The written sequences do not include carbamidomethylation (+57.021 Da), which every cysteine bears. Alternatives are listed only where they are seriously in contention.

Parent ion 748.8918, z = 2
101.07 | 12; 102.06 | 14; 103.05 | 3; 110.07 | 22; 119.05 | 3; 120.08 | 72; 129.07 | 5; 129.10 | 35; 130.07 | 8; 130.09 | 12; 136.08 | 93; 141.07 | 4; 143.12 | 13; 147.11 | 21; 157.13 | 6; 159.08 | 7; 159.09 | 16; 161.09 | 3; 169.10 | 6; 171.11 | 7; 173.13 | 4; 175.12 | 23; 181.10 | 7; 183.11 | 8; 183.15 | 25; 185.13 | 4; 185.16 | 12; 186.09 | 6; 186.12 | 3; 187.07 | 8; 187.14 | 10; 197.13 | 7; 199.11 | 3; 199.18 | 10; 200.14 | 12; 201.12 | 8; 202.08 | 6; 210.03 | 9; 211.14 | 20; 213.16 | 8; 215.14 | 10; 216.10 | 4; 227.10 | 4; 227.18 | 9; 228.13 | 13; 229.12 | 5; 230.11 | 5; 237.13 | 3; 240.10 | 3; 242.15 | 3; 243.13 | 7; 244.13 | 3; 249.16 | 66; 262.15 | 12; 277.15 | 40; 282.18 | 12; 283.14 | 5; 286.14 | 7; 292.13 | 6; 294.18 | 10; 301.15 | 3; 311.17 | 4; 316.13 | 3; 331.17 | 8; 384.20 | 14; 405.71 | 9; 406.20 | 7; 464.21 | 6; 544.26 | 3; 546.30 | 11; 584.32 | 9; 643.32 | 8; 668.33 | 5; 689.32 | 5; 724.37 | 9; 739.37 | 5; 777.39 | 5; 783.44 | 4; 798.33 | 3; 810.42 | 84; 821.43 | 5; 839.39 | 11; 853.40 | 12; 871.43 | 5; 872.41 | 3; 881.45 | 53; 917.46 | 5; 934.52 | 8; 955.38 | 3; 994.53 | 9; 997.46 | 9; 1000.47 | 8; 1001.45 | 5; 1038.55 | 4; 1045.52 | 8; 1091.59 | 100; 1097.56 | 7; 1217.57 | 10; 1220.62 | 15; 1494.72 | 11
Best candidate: YLEPIAPEFYVR
Chance of being right: 0.99
Theoretical neutral mass: 1495.7711 Da
Mass error: -1.4 ppm
Bond coverage: 7 of 11
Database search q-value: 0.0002
Order taken from the database: Y1-L2, P7-E8, F9-V11
Peak assignments: 175.12 y1; 584.32 y4; 810.42 y6; 405.71 y6++; 881.45 y7; 994.53 y8; 1091.59 y9; 546.30 y9++; 1220.62 y10; 277.15 b2; 406.20 b3; 249.16 a2; 157.13 internal-IA-CO; 169.10 internal-AP; 183.15 internal-PI-CO; 185.13 internal-IA; 199.11 internal-EP-CO; 211.14 internal-PI; 215.14 internal-LE-CO; 227.10 internal-EP; 243.13 internal-LE; 282.18 internal-PIA; 102.06 E immonium; 120.08 F immonium; 136.08 Y immonium

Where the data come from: The sample was sourced from Trypanosoma brucei. Protein cleavage by trypsin. The instrument was Q Exactive. Fragment peaks have been charge-reduced to 1+ wherever their charge could be determined.